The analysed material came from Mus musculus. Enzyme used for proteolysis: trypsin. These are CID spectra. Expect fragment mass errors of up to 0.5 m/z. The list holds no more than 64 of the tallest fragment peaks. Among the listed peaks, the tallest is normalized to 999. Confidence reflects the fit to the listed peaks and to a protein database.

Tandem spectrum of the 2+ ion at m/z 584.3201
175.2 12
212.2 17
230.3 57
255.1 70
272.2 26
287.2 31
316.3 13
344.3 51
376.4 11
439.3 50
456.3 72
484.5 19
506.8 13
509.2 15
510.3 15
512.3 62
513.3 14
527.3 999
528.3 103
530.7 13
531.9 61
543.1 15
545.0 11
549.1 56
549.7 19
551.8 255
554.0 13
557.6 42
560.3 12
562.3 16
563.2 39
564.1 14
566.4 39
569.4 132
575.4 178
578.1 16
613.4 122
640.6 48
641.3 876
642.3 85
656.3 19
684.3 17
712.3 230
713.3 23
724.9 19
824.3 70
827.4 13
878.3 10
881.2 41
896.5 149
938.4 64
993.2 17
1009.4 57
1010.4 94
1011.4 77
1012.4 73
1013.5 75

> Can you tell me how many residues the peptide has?
Length: 10 residues.

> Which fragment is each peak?
272.2 is y2 | 456.3 is y4 | 527.3 is y5 | 824.3 is y8 | 287.2 is b1 | 344.3 is b2 | 512.3 is b4 | 641.3 is b5 | 712.3 is b6 | 896.5 is b8 | 439.3 is y4-NH3 | 613.4 is a5 | 575.4 is precursor-H2O++ | 513.3 is b4 iso1 | 528.3 is y5 iso1 | 642.3 is b5 iso1 | 713.3 is b6 iso1

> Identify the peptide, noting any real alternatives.
(tmt)-GGPAEAPSPR
Match confidence: secure